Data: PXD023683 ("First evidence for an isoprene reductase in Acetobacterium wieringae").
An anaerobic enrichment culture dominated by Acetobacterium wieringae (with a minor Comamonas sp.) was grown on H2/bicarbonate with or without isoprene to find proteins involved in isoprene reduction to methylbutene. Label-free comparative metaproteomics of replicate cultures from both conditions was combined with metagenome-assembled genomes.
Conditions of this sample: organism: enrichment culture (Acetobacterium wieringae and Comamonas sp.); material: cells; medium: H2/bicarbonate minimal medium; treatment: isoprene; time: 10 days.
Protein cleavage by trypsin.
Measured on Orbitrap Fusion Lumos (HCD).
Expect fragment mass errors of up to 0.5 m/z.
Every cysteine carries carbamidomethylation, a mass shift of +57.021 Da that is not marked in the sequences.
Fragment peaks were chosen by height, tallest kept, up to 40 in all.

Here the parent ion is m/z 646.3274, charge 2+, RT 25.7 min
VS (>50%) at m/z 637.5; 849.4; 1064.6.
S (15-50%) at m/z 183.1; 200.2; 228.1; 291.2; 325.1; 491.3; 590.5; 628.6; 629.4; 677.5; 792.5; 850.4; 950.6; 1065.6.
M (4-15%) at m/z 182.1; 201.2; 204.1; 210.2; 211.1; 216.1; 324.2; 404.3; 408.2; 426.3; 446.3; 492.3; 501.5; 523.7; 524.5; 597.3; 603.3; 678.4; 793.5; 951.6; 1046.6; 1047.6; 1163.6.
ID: QVNTGDSVSLSGK
How sure: 99%
Formula: C52H90N16O22; Calculated monoisotopic mass: 1290.6416 Da; Matched intensity: 78%; Neutral mass: 1290.640 Da
Labelled peaks:
| m/z | ion |
|---|---|
| 200.2 | a2 |
| 204.1 | y2 |
| 210.2 | b2-H2O |
| 228.1 | b2 |
| 291.2 | y3 |
| 324.2 | b3-H2O |
| 325.1 | b3-NH3 |
| 404.3 | y4 |
| 426.3 | b4-NH3 |
| 491.3 | y5 |
| 492.3 | y5 isotope |
| 590.5 | y6 |
| 597.3 | b6-H2O |
| 637.5 | parent-H2O^2 |
| 677.5 | y7 |
| 678.4 | y7 isotope |
| 792.5 | y8 |
| 793.5 | y8 isotope |
| 849.4 | y9 |
| 850.4 | y9 isotope |
| 950.6 | y10 |
| 951.6 | y10 isotope |
| 1046.6 | y11-H2O |
| 1047.6 | y11-NH3 |
| 1064.6 | y11 |
| 1065.6 | y11 isotope |
| 1163.6 | y12 |